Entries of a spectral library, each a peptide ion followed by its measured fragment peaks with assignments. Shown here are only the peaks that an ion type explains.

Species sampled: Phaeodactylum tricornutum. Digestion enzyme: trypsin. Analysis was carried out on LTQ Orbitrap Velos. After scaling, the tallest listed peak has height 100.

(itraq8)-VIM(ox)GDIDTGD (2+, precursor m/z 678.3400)
(669.331; 100) = p-H2O++
(1064.557; 97) = b_7
(949.530; 86) = b_6
(836.447; 56) = b_5
(404.278; 52) = b_1
(292.114; 50) = y_3
(517.362; 40) = b_2
(191.067; 39) = y_2
(664.399; 36) = b_3
(1165.606; 27) = b_8
(407.142; 27) = y_4
(389.130; 20) = y_4-H2O
(217.082; 18) = int DT
(159.077; 16) = int TG
(305.210; 15) = intact tag
(952.398; 14) = y_9
(839.306; 14) = y_8
(502.218; 11) = y_5-H2O
(134.045; 9) = y_1
Conf.: 0.99

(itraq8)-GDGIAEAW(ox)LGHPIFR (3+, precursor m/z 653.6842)
(532.324; 100) = y_4
(726.404; 92) = y_6
(918.479; 74) = b_7
(839.489; 48) = y_7
(647.363; 46) = b_4
(847.441; 45) = b_6
(534.278; 41) = b_3
(110.071; 41) = Imm-H
(718.401; 32) = b_5
(1041.564; 24) = y_8
(1120.555; 21) = b_8
(669.381; 21) = y_5
(477.257; 18) = b_2
(1112.601; 17) = y_9
(175.119; 16) = y_1
(1290.646; 14) = b_10
(335.195; 14) = y_5++
(515.298; 11) = y_4-NH3
(305.210; 11) = intact tag
(201.087; 11) = int AE
(167.092; 9) = int GH-CO
(1312.679; 8) = y_11
(1241.645; 8) = y_10
(556.807; 8) = y_9++
(1233.634; 7) = b_9
(195.087; 7) = int GH
(322.188; 6) = y_2
(521.284; 6) = y_8++
(819.442; 6) = b_13++
Conf.: 0.90

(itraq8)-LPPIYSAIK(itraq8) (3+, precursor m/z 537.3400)
(451.314; 100) = y_1
(564.398; 56) = y_2
(418.293; 36) = b_1
(725.482; 30) = b_4
(136.076; 25) = Imm-Y
(722.469; 17) = y_4
(885.531; 11) = y_5
(635.436; 11) = y_3
(596.865; 10) = y_8++
(305.210; 9) = intact tag
(282.703; 8) = y_2++
(888.546; 6) = b_5
(1046.619; 6) = b_7
(957.578; 5) = b_6-H2O
(587.858; 4) = y_8-H2O++
Conf.: 0.99